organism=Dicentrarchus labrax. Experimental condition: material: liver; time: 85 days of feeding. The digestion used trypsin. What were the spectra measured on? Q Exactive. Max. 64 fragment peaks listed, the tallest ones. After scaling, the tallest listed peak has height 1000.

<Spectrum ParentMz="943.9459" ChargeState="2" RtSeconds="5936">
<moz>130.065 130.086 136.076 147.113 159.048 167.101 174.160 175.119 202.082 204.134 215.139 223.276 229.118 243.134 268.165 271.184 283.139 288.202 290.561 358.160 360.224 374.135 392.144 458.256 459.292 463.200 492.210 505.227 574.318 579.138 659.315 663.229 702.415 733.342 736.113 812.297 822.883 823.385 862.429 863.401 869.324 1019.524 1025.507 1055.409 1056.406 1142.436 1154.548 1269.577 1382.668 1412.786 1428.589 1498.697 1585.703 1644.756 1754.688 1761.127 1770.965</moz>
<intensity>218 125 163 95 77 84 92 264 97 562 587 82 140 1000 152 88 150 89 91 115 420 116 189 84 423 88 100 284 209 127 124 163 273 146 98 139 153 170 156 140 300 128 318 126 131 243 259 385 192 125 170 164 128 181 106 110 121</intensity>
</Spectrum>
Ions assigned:
y1+	147.113
y2+	204.134
y4+	360.224
y5+	459.292
y6+	574.318
y7+	702.415
y9+	1025.507
y10+	1154.548
y11+	1269.577
y12+	1382.668
y14+	1644.756
y14++	822.883
b2+	243.134
b4+	505.227
b6+	733.342
b11+	1428.589
y1-NH3+	130.086
a2+	215.139
internal-DL	229.118
internal-LDE	358.160
internal-EFD-H2O	374.135
internal-EFD	392.144
imm Y	136.076
y14++ iso1	823.385
Proposed peptide: IEFDLDEYC[+57.0215]KDVGVGK
Reliability: firm, 99%
Modifications: carbamidomethylation on C9 | Theoretical neutral mass: 1885.8768 Da | Precursor error: +0.2 ppm | Cleavages seen: 11 of 15 | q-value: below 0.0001 | Precursor neutral mass: 1885.877 Da